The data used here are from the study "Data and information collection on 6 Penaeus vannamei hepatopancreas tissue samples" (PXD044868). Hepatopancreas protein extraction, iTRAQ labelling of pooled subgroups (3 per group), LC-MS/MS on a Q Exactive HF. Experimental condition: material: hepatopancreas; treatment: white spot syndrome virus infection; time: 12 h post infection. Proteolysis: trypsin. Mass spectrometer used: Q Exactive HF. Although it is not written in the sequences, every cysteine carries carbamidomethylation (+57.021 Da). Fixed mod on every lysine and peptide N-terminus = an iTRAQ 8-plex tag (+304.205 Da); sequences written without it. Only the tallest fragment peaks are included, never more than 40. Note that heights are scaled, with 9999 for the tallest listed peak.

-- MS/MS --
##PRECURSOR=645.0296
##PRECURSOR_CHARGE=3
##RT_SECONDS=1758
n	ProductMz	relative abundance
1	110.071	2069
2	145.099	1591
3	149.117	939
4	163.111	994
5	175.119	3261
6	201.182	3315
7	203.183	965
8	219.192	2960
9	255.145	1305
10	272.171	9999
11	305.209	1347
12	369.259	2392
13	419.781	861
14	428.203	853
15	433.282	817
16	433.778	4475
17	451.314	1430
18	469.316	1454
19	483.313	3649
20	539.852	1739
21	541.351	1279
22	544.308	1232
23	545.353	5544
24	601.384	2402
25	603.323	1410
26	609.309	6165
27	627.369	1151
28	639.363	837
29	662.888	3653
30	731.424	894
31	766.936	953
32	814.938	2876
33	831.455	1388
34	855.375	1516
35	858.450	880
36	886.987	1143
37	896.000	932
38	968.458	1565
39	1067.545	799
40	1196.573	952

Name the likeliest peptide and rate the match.
KEVIMDHAEPR
Certainty: high, 99%

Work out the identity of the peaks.
272.17 (y2), 609.31 (y5), 433.78 (b2 2+), 662.89 (b6 2+), 483.31 (b3 2+), 175.12 (y1), 369.26 (b1 2+), 110.07 (Imm-H), 539.85 (b4 2+), 968.46 (y8), 855.38 (y7), 831.46 (b9 2+), 305.21 (tag ion), 255.15 (y2-NH3), 766.94 (b8 2+), 1196.57 (y10), 731.42 (b7 2+)

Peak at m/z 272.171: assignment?
m/z 272.171, ion y2, the last 2 residues (PR), charge 1+.

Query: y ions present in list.
y1, y2, y5, y7, y8 and y10.

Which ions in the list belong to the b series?
b1, b2, b3, b4, b6, b7, b8 and b9.

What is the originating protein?
Putative basement membrane-specific heparan sulfate proteoglycan core protein isoform X11 (C7M84_005268, A0A3R7SUV3), residues 180 to 190.